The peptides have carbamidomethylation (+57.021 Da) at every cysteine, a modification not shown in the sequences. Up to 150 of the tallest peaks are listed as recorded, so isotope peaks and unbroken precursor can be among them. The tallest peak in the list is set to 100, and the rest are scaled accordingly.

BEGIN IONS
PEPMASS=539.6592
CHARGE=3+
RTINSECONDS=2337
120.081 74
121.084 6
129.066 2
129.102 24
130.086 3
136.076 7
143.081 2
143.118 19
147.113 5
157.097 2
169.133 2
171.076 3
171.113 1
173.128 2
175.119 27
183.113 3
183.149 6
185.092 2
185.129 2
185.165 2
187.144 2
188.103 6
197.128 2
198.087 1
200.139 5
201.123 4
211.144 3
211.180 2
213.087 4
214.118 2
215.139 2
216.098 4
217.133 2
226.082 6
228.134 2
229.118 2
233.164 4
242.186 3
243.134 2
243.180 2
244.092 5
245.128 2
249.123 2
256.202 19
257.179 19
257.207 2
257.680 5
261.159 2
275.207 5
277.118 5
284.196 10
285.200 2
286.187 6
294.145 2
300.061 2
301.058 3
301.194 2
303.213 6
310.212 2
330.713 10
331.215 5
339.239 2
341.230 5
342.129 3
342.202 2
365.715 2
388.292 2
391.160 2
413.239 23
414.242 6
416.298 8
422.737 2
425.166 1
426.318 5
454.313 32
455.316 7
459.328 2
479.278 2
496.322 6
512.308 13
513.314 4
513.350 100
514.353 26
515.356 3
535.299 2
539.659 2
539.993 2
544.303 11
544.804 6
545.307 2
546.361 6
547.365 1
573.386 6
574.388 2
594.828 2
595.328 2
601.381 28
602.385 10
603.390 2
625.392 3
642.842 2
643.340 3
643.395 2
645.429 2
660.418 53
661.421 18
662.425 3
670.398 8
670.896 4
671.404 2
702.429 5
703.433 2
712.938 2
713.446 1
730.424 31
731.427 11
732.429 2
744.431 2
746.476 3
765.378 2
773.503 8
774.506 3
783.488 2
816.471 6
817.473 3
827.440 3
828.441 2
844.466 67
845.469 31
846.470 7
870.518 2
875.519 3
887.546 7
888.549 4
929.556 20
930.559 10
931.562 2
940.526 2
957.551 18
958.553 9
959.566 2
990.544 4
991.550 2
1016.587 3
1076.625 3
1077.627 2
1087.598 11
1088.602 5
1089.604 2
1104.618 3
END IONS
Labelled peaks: y1 (175.119), y2 (303.213), y3 (416.298), y4 (513.350), y4++ (257.179), y5 (660.418), y5++ (330.713), y6 (773.503), y7 (887.546), y8 (1016.587), b3 (341.230), b4 (454.313), b5 (601.381), b5++ (301.194), b6 (730.424), b6++ (365.715), b7 (844.466), b7++ (422.737), b8 (957.551), b8++ (479.278), b9 (1104.618), y2-NH3 (286.187), y3-NH3++ (200.139), y4-NH3 (496.322), y5-NH3 (643.395), y7-NH3 (870.518), b7-NH3 (827.440), b8-NH3 (940.526), b9-NH3 (1087.598), b9-NH3++ (544.303), a4 (426.318), a5 (573.386), a6 (702.429), a7 (816.471), a8 (929.556), a9 (1076.625), prec+++ (539.659), int PI-CO (183.149), int LA (185.129), int PI (211.144), int EN-CO (216.098), int FP-CO (217.133), int EN-H2O (226.082), int NI (228.134), int LF-CO (233.164), int IK (242.186), int EN (244.092), int FP (245.128), int FE-CO (249.123), int LF (261.159), int FE (277.118), int PIK (339.239), int FEN (391.160), F immonium (120.081), F immonium 13C (121.084), y4++ 13C (257.680), y5++ 13C (331.215), b4 13C (455.316), y4 13C (514.353), y4 13C2 (515.356), prec+++ 13C (539.993), b9-NH3++ 13C (544.804), b9-NH3++ 13C2 (545.307), a5 13C (574.388), b5 13C (602.385), b5 13C2 (603.390), y5 13C (661.421), y5 13C2 (662.425), a6 13C (703.433), b6 13C (731.427), b6 13C2 (732.429), y6 13C (774.506), a7 13C (817.473), b7-NH3 13C (828.441), b7 13C (845.469), b7 13C2 (846.470), y7 13C (888.549), a8 13C (930.559), a8 13C2 (931.562), b8 13C (958.553), a9 13C (1077.627), b9-NH3 13C (1088.602), b9-NH3 13C2 (1089.604)
Suggested sequence: RLALFENIFPIKR - 0.99
Precursor error: -0.3 ppm | Share of listed intensity explained: 76% | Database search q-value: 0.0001 | Precursor neutral mass: 1615.956 Da

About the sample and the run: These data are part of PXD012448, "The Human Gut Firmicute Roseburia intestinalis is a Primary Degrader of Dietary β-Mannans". Species of origin: Roseburia intestinalis L1-82. Sample details: strain: L1-82; genome: PRJNA30005; medium: YCFA with 0.5% glucose; time: mid-exponential phase. The protease used was trypsin. The instrument in this experiment was Q Exactive; ions were fragmented by HCD.